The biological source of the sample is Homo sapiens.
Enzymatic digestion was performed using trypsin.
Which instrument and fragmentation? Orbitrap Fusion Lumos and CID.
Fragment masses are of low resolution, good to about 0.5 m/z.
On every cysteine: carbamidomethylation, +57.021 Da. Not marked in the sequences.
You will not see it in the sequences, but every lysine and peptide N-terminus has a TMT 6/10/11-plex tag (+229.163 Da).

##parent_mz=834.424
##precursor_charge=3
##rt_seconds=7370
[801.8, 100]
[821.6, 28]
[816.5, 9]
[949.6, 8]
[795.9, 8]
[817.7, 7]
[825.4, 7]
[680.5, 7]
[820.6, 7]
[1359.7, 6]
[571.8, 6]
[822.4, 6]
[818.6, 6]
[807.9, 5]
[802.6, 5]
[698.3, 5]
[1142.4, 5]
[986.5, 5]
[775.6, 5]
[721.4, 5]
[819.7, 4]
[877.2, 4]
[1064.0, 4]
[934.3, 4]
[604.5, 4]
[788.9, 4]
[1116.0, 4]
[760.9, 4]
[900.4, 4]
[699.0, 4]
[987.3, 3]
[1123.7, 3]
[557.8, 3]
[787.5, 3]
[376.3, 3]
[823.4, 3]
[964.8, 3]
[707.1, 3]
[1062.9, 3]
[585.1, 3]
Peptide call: unknown
Neutral mass: 2500.250 Da